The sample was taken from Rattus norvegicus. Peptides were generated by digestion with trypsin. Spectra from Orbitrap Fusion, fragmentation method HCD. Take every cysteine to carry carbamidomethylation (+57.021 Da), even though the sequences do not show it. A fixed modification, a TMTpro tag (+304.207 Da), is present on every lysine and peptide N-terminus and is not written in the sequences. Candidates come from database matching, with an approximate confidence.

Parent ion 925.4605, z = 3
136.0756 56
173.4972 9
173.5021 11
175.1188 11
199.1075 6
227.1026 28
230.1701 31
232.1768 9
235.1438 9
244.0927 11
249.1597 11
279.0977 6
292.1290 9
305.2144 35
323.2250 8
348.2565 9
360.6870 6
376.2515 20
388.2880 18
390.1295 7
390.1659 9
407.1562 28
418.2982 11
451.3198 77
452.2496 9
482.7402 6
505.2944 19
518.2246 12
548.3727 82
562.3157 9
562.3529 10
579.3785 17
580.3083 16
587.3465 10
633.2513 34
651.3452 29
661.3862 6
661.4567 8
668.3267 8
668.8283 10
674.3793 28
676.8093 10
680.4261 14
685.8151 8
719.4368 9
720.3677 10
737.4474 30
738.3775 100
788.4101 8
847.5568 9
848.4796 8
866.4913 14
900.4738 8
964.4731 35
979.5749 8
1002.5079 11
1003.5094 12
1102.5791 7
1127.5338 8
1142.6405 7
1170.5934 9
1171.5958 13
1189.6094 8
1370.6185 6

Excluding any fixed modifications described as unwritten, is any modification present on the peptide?
Yes, it is modified: oxidation on M1.

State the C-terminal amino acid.
Lysine, i.e. K.

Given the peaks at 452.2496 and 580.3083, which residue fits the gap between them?
The gap amounts to 128.0587; the matching residue is glutamine (Q) at residue mass 128.0586.

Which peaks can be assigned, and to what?
136.0756 immonium Y, 199.1075 internal PE-28, 227.1026 internal PE, 244.0927 internal QD, 279.0977 internal DY, 292.1290 internal YQ, 305.2144 whole tag, 390.1659 internal PEY, 407.1562 internal YQD, 451.3198 y1, 452.2496 b1, 518.2246 internal PEYQ, 562.3529 y2-17, 579.3785 y2, 580.3083 b2, 587.3465 b3-64, 633.2513 internal PEYQD, 651.3452 b3, 674.3793 b4-64, 680.4261 y3, 719.4368 y4-18, 720.3677 b4-18, 737.4474 y4, 738.3775 b4, 848.4796 y5-18, 866.4913 y5, 900.4738 b6-64, 964.4731 b6, 979.5749 y6, 1127.5338 b7, 1142.6405 y7, 1370.6185 b9

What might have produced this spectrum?
1. M[Oxidation]QASPEYQDYVYLEGTQK (prob. 0.90)